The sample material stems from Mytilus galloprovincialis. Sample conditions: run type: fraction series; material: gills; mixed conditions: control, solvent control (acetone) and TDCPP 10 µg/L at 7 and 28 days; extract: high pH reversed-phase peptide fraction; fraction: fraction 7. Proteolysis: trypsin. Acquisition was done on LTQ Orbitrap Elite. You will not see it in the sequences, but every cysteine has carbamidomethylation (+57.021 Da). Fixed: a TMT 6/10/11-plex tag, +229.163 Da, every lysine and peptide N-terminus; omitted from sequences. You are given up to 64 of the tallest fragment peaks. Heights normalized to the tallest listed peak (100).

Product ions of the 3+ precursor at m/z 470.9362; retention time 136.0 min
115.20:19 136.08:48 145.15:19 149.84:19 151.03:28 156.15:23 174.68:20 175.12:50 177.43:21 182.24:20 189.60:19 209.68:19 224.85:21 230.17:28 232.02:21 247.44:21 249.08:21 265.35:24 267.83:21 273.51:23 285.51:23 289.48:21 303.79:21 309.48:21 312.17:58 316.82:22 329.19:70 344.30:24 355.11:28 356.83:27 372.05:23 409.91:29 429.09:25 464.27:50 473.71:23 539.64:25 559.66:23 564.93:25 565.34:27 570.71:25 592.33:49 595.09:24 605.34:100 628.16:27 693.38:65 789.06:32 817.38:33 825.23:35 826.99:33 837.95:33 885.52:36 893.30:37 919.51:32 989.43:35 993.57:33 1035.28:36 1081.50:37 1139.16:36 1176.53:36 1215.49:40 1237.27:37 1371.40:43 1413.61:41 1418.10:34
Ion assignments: [(175.12, "y1 +R"), (329.19, "y3 +PG"), (605.34, "y5 +YL"), (464.27, "b2 +SF"), (592.33, "b3 +Q"), (693.38, "b4 +T"), (312.17, "y3-NH3"), (136.08, "imm(Y)"), (230.17, "whole tag")]
Assignment: SFQTLYLPGR
Estimated probability: 0.99
Modified residues: only the fixed ones
Theoretical neutral mass: 1409.7870 Da
Cleavages seen: 6 of 9
From protein: Beta/gamma crystallin 'Greek key' domain-containing protein (MGAL_10B016810, A0A8B6BM26)
Precursor neutral mass: 1409.787 Da